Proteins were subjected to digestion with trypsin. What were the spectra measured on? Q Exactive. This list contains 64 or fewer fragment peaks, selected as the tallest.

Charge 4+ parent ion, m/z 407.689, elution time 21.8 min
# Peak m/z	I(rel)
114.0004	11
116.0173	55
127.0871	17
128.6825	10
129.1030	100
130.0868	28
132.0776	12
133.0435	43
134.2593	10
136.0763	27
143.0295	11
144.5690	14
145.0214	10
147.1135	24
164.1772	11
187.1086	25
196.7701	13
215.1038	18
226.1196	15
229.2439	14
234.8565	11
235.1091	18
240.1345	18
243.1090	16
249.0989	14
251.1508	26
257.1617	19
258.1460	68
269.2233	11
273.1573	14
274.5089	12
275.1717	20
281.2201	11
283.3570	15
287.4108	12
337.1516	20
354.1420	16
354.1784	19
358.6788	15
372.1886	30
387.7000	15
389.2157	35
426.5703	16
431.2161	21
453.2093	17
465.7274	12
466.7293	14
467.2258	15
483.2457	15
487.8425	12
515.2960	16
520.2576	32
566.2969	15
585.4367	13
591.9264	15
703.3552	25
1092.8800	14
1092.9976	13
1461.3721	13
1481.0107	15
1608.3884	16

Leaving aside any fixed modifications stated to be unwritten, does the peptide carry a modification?
Yep: carbamidomethylation on C10.

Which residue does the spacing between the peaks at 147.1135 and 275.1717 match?
The spacing comes out at 128.0582. That corresponds to glutamine (Q), residue mass 128.0586.

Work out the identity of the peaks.
  147.1135 y1 +K
  275.1717 y2 +Q
  389.2157 y3 +N
  520.2576 y4 +M
  215.1038 b2 +VD
  453.2093 b4 +TH
  566.2969 b5 +I
  703.3552 b6 +H
  387.7000 b7++ +A
  431.2161 b8++ +S
  129.1030 y1-H2O
  130.0868 y1-NH3
  257.1617 y2-H2O
  258.1460 y2-NH3
  372.1886 y3-NH3
  465.7274 b9-H2O++
  187.1086 a2
  354.1420 int DTH
  467.2258 int DTHI
  133.0435 immonium C(cam)

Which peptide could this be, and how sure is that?
VDTHIHASSC(+57.02)MNQK, very high, 99%

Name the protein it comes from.
AMP deaminase (ampd2a, A0A8C4I0F2), residues 482 to 495; it is shared, with other genes numbering 1.

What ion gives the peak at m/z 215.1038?
At m/z 215.1038 the ion is b2, which denotes the first 2 residues (VD), charge 1+.